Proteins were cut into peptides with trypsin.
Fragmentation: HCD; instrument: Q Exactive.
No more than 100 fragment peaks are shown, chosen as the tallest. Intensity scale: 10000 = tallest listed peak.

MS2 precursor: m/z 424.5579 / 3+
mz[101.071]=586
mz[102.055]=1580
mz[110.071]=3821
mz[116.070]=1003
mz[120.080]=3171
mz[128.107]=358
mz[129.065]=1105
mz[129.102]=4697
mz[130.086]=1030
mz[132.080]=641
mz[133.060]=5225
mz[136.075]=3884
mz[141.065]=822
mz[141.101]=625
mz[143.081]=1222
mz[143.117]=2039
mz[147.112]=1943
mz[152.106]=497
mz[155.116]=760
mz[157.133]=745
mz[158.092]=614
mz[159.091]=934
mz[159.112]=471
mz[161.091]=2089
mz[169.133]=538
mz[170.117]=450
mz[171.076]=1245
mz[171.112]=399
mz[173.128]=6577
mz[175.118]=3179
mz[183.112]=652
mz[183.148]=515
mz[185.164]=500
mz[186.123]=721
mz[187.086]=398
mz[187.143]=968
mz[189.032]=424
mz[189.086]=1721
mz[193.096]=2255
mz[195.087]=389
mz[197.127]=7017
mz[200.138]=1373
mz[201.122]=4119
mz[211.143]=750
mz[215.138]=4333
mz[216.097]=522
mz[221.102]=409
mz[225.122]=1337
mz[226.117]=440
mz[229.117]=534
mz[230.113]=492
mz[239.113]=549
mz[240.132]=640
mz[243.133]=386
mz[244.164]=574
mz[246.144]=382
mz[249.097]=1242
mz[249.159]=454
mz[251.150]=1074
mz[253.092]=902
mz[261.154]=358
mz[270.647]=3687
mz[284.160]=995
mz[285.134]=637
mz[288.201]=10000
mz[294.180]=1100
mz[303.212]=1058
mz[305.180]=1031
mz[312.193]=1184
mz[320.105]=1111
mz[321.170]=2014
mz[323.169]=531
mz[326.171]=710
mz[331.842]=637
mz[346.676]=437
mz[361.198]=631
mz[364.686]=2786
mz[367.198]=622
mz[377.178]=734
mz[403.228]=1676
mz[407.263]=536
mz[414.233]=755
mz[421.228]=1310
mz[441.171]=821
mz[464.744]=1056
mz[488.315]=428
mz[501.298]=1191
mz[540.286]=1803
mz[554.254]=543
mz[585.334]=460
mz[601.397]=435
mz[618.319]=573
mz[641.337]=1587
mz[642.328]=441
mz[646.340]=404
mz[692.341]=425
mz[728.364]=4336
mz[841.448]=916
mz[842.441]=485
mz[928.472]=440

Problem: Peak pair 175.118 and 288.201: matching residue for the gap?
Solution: The spacing comes out at 113.083. That corresponds to leucine or isoleucine (L/I), residue mass 113.084.

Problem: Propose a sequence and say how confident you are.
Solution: ELTSLSTHDLR (99%)

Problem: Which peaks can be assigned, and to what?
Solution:
  102.055 a1+
  110.071 immonium H
  158.092 y1-NH3+
  175.118 y1+
  215.138 a2+
  225.122 b2-H2O+
  243.133 b2+
  270.647 y4++
  288.201 y2+
  321.170 y5++
  326.171 b3-H2O+
  364.686 y6++
  403.228 y3+
  421.228 y7++
  441.171 internal STHD
  464.744 y8++
  540.286 y4+
  641.337 y5+
  728.364 y6+
  841.448 y7+
  928.472 y8+

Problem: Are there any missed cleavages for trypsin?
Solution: No.